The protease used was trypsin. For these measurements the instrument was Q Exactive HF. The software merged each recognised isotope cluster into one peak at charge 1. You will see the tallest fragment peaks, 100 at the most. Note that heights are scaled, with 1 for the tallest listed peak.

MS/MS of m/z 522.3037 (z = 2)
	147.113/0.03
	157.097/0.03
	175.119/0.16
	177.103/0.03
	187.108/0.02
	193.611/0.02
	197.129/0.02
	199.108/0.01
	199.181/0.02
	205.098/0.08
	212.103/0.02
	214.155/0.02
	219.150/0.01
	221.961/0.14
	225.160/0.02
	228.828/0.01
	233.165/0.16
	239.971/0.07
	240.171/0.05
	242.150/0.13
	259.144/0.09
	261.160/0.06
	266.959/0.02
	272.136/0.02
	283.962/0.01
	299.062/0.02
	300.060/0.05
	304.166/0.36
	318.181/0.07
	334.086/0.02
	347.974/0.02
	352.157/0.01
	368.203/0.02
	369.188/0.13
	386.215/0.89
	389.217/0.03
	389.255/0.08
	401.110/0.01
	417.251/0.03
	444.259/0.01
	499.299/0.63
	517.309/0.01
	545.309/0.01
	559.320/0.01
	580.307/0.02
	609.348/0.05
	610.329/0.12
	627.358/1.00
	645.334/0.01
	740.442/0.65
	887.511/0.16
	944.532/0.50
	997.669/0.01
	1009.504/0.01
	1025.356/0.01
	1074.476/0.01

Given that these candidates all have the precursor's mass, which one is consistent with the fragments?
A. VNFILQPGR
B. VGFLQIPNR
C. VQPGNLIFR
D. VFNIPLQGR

B, that is, VGFLQIPNR. In terms of matched b and y ions, the counts are 2 for A, 12 for B, 2 for C and 2 for D.

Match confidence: secure, 99%
Labelled peaks: y5 627.358 | y3 386.215 | y6 740.442 | y4 499.299 | y8 944.532 | b3 304.166 | int. FL-CO 233.165 | y1 175.119 | y7 887.511 | y3-NH3 369.188 | int. LQ 242.150 | y5-NH3 610.329 | a4 389.255 | int. GF 205.098 | int. GFL 318.181 | int. FL 261.160 | int. GF-CO 177.103 | b4 417.251 | int. FLQ 389.217 | b2 157.097 | int. PN 212.103 | int. LQ-CO 214.155 | y3-H2O 368.203 | y2-NH3 272.136 | b5 545.309 | y7 2+ 444.259